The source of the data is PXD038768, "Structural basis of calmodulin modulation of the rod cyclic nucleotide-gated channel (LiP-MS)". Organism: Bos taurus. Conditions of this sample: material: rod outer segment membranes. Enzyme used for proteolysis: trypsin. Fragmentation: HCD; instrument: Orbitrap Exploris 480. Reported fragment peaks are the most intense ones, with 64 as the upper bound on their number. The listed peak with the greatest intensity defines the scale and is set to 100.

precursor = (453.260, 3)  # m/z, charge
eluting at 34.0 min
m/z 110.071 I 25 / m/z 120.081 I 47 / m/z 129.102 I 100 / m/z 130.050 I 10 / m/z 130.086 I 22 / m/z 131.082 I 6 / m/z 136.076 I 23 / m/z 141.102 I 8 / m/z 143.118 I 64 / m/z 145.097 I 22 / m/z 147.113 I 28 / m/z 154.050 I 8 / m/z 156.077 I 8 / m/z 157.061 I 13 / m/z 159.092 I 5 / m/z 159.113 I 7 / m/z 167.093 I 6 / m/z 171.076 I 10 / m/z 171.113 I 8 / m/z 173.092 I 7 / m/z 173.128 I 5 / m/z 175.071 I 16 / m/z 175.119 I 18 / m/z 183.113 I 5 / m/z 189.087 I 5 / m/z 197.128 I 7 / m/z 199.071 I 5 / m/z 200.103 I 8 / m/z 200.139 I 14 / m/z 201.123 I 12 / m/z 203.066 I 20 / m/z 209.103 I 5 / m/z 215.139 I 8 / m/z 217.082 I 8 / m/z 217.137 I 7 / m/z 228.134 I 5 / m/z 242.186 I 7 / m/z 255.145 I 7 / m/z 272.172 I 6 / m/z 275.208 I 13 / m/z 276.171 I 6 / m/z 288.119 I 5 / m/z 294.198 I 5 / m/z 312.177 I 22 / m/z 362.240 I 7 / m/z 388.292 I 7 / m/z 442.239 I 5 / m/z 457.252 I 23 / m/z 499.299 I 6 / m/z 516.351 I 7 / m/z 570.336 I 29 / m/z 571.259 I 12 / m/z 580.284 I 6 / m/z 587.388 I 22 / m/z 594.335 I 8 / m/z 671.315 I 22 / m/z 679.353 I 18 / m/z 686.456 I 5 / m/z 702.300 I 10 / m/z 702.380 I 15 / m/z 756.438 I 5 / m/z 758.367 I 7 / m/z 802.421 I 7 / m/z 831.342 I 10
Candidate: [Carbamidomethyl]-LKDEEVAQLKK 0.85
Modifications: carbamidomethylation on the N-terminus
Monoisotopic mass: 1356.7613 Da
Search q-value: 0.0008
Order not fixed by the main ion series: K2-E5
Peak identities:
m/z 110.071 I 25 [?] / m/z 120.081 I 47 [?] / m/z 129.102 I 100 [y1-H2O] / m/z 130.050 I 10 [?] / m/z 130.086 I 22 [y1-NH3] / m/z 131.082 I 6 [?] / m/z 136.076 I 23 [?] / m/z 141.102 I 8 [b2-H2O^2+] / m/z 143.118 I 64 [a1] / m/z 145.097 I 22 [?] / m/z 147.113 I 28 [y1] / m/z 154.050 I 8 [?] / m/z 156.077 I 8 [?] / m/z 157.061 I 13 [?] / m/z 159.092 I 5 [?] / m/z 159.113 I 7 [?] / m/z 167.093 I 6 [?] / m/z 171.076 I 10 [?] / m/z 171.113 I 8 [b1] / m/z 173.092 I 7 [?] / m/z 173.128 I 5 [?] / m/z 175.071 I 16 [?] / m/z 175.119 I 18 [?] / m/z 183.113 I 5 [?] / m/z 189.087 I 5 [?] / m/z 197.128 I 7 [?] / m/z 199.071 I 5 [?] / m/z 200.103 I 8 [?] / m/z 200.139 I 14 [?] / m/z 201.123 I 12 [?] / m/z 203.066 I 20 [?] / m/z 209.103 I 5 [?] / m/z 215.139 I 8 [?] / m/z 217.082 I 8 [?] / m/z 217.137 I 7 [?] / m/z 228.134 I 5 [?] / m/z 242.186 I 7 [?] / m/z 255.145 I 7 [?] / m/z 272.172 I 6 [?] / m/z 275.208 I 13 [y2] / m/z 276.171 I 6 [?] / m/z 288.119 I 5 [?] / m/z 294.198 I 5 [y5^2+] / m/z 312.177 I 22 [?] / m/z 362.240 I 7 [?] / m/z 388.292 I 7 [y3] / m/z 442.239 I 5 [?] / m/z 457.252 I 23 [?] / m/z 499.299 I 6 [?] / m/z 516.351 I 7 [y4] / m/z 570.336 I 29 [?] / m/z 571.259 I 12 [?] / m/z 580.284 I 6 [?] / m/z 587.388 I 22 [y5] / m/z 594.335 I 8 [y10^2+] / m/z 671.315 I 22 [?] / m/z 679.353 I 18 [?] / m/z 686.456 I 5 [y6] / m/z 702.300 I 10 [?] / m/z 702.380 I 15 [?] / m/z 756.438 I 5 [?] / m/z 758.367 I 7 [?] / m/z 802.421 I 7 [?] / m/z 831.342 I 10 [?]